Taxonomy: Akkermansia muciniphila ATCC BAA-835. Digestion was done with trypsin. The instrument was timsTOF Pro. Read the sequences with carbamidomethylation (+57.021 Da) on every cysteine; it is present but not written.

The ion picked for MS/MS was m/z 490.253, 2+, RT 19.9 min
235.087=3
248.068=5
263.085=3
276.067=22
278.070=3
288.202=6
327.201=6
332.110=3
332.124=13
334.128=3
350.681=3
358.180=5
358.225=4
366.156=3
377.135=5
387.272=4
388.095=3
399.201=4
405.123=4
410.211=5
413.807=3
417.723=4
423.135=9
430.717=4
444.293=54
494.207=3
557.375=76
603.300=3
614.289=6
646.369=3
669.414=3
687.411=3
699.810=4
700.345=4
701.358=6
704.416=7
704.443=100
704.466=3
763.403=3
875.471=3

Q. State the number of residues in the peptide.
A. Residues: 8.

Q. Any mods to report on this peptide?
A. Negative.

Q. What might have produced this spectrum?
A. DCFLGVLR
Estimated confidence: 99%

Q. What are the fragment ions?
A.
mz,ion
704.443,y6
557.375,y5
444.293,y4
276.067,b2
423.135,b3
288.202,y2
248.068,a2
405.123,b3-H2O
387.272,y3
687.411,y6-NH3

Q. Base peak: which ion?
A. For m/z 704.443, the assignment is y6: the last 6 residues (FLGVLR), charge 1+.

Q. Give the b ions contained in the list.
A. b2 and b3.

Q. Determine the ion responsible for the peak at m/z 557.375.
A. m/z 557.375 corresponds to y5, i.e. the last 5 residues (LGVLR), charge 1+.

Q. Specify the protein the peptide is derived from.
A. PA14 domain-containing protein (Amuc_0084, B2ULE0), residues 532 to 539.